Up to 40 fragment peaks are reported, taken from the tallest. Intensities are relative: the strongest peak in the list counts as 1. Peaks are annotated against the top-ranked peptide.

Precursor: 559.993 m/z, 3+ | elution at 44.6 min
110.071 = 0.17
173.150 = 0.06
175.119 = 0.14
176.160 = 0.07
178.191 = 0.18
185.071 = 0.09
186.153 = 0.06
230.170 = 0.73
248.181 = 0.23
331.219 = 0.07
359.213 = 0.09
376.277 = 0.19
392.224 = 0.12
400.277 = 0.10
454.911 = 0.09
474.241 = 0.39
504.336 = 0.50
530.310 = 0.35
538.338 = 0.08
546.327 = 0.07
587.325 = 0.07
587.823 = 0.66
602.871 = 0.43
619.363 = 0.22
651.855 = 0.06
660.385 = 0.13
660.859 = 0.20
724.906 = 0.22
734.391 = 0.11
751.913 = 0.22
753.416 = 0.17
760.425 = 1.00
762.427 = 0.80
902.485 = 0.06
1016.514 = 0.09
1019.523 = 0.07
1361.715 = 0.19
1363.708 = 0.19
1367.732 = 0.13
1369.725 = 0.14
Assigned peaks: 376.277 is y1 +K(tmt), 504.336 is y2 +Q, 619.363 is y3 +D, 734.391 is y4 +D, 546.327 is y5++ +K(tmt), 602.871 is y6++ +L, 660.385 is y7++ +D, 359.213 is b1 +(tmt)-E, 474.241 is b2 +D, 587.325 is b3 +L, 530.310 is b5++ +K(tmt)D, 587.823 is b6++ +D, 651.855 is b7++ +Q, 331.219 is a1, 230.170 is whole tag
Suggested sequence: (tmt)-EDLK(tmt)DDQK(tmt) [99%]
Modifications: a TMT 6/10/11-plex tag on the N-terminus, a TMT 6/10/11-plex tag on K4 and a TMT 6/10/11-plex tag on K8
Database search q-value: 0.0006
Protein: Complement C5 (C5, P01031)
Protein's organism: Homo sapiens
Observed mass: 1676.957 Da

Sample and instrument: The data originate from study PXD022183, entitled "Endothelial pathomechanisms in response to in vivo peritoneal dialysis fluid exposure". The analysed material came from Homo sapiens. Proteins were digested with trypsin. Peptides were fragmented with HCD and the spectra were recorded on Q Exactive.